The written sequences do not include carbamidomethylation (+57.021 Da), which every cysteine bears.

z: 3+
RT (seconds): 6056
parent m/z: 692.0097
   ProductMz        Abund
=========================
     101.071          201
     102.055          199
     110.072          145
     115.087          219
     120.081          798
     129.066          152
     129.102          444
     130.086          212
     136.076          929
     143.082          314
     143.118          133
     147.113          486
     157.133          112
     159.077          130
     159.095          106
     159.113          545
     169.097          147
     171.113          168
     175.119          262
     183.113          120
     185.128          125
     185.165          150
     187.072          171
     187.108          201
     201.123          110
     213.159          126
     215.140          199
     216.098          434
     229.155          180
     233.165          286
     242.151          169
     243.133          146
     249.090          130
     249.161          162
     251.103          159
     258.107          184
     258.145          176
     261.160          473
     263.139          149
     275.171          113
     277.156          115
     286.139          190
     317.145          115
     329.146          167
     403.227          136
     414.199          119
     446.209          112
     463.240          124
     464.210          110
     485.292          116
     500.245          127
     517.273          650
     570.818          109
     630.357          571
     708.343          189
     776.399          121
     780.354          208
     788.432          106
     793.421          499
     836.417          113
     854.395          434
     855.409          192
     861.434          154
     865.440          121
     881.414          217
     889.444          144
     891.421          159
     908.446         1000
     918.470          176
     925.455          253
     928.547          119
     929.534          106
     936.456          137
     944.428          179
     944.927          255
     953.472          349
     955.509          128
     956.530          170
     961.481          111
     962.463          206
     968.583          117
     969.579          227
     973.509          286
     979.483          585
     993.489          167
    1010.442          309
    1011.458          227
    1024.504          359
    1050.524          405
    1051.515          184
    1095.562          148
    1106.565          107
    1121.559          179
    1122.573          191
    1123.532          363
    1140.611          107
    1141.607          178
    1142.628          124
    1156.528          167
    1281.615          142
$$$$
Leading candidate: TNTFKDFVAAADYLNQQK - 0.99
Mods: none | Chemical formula: C93H140N24O30 | Theoretical neutral mass: 2073.0167 Da | Precursor mass error: -4.6 ppm | Backbone bonds with an ion: 14 of 17 | Measured neutral mass: 2073.007 Da | Residues the ladder does not order: T1-N2, K5-F7
Marked peaks: 101.07 immonium Q, 115.09 AA-CO internal, 120.08 immonium F, 129.10 y1-H2O+, 130.09 y1-NH3+, 136.08 immonium Y, 143.08 AA internal, 143.12 VA-CO internal, 147.11 y1+, 159.08 AD-CO internal, 171.11 VA internal, 187.07 AD internal, 216.10 b2+, 242.15 VAA internal, 249.16 YL-CO internal, 258.11 AAD internal, 258.15 y2-NH3+, 275.17 y2+, 277.16 YL internal, 317.15 b3+, 329.15 AAAD internal, 403.23 y3+, 446.21 b4-H2O+, 464.21 b4+, 500.25 y4-NH3+, 517.27 y4+, 630.36 y5+, 776.40 y6-NH3+, 793.42 y6+, 854.40 b7+, 891.42 y7-NH3+, 908.45 y7+, 936.46 b8-NH3+, 953.47 b8+, 961.48 y8-H2O+, 962.46 y8-NH3+, 979.48 y8+, 1024.50 b9+, 1050.52 y9+, 1121.56 y10+, 1281.62 b12+

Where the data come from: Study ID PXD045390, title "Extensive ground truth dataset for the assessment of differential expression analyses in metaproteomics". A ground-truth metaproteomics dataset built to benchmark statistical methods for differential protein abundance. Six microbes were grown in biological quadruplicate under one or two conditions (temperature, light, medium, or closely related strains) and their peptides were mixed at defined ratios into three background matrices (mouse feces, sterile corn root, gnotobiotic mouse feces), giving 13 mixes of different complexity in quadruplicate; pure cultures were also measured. The sample was digested using trypsin. MS instrument: Orbitrap Exploris 480 | fragmentation: HCD.